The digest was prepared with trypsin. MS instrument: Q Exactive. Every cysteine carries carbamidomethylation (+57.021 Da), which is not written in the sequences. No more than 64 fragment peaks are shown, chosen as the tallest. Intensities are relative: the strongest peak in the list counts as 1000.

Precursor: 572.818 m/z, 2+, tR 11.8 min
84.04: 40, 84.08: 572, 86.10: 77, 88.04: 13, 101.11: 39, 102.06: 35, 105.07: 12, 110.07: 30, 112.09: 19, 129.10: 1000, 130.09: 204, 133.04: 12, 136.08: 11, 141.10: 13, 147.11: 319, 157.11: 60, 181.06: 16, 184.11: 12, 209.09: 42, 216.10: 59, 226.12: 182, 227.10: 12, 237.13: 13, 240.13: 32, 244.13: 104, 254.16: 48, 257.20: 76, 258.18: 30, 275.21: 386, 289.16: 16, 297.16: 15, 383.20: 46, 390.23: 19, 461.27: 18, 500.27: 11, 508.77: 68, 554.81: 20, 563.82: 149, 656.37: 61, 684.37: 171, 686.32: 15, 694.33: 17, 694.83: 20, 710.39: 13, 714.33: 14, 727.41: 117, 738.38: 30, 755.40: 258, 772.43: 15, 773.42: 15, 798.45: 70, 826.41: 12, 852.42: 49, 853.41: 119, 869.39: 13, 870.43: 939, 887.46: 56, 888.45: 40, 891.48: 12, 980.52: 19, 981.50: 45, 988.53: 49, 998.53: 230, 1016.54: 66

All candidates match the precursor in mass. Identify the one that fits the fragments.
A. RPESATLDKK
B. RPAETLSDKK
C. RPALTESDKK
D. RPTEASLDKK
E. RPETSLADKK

Answer: E
Matches among the b and y ions: 10 for A, 9 for B, 9 for C, 9 for D and 12 for E.

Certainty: 99%
Peak annotations: 84.04 imm E-H2O; 84.08 imm K-NH3; 86.10 imm L/I; 88.04 imm D; 101.11 imm K; 102.06 imm E; 112.09 imm R-NH3; 129.10 y1-H2O; 130.09 y1-NH3; 147.11 y1; 209.09 PE-H2O internal; 227.10 PE internal; 237.13 b2-NH3; 244.13 DK internal; 254.16 b2; 257.20 y2-H2O; 258.18 y2-NH3; 275.21 y2; 383.20 b3; 390.23 y3; 461.27 y4; 563.82 precursor-H2O²⁺; 656.37 a6; 684.37 b6; 727.41 a7; 738.38 b7-NH3; 755.40 b7; 852.42 b8-H2O; 853.41 b8-NH3; 870.43 b8; 891.48 y8; 980.52 b9-H2O; 981.50 b9-NH3; 988.53 y9; 998.53 b9